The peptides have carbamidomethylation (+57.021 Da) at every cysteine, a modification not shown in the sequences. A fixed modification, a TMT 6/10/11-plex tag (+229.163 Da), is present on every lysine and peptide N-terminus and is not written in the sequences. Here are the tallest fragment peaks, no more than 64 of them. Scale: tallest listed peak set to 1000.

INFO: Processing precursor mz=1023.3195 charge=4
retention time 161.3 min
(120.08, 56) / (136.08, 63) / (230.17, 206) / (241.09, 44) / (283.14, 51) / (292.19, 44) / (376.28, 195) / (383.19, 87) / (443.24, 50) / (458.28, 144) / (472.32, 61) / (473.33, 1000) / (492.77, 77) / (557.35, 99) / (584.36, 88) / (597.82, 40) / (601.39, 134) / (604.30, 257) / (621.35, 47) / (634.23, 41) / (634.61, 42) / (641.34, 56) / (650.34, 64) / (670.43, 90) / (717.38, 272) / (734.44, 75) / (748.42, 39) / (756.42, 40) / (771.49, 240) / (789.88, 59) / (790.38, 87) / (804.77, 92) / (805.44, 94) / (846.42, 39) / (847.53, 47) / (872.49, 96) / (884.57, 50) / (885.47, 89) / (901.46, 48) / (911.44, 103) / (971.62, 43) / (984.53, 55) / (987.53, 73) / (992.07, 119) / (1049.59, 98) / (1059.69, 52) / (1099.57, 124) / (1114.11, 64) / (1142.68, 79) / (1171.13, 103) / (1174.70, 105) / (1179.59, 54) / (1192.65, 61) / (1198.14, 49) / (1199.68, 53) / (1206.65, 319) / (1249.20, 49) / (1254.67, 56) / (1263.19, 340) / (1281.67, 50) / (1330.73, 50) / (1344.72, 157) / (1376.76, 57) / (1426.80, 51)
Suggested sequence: MQDLPAVDLSLVNKDENAIYFLGNSLGLQPK [99%]
Mods: only the fixed ones
Molecular formula: C176[13C]12H304N41[15N]3O54S
Monoisotopic mass: 4089.2429 Da
Precursor error: +1.5 ppm
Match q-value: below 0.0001
From protein: Kynureninase (KYNU, A0ABI7Z8V6)
Residues the ladder does not order: M1-D3, P5-A6, L9-K14, F21-L22, G23-N24, G27-L28
Assignments: 120.08 = Imm-F, 136.08 = Imm-Y, 230.17 = cleaved tag, 376.28 = y1, 383.19 = internal PAVD, 473.33 = y2, 584.36 = y3-NH3, 601.39 = y3, 604.30 = b3, 717.38 = b4, 771.49 = y5, 872.49 = y28(4+), 884.57 = y6, 885.47 = b6, 971.62 = y7, 984.53 = b7, 992.07 = b14(2+), 1049.59 = b15(2+), 1099.57 = b8, 1114.11 = b16(2+), 1142.68 = y9, 1171.13 = b17(2+), 1198.14 = b18-NH3(2+), 1206.65 = b18(2+), 1254.67 = b19-NH3(2+), 1263.19 = b19(2+), 1281.67 = b10-H2O, 1344.72 = b20(2+)
Probable second peptide in the scan: DIVNYVMDHFDIEITGGLGPSMGK/3 at m/z 1022.86, with 458.28 = b2, 557.35 = b3, 748.42 = y5, 805.44 = y6, 1179.59 = b8

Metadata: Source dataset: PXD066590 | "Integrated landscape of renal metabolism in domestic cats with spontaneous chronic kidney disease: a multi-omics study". Sample from Felis catus. The sample: material: kidney cortex. The peptides result from digestion with trypsin. Mass spectrometer: Orbitrap Fusion Lumos.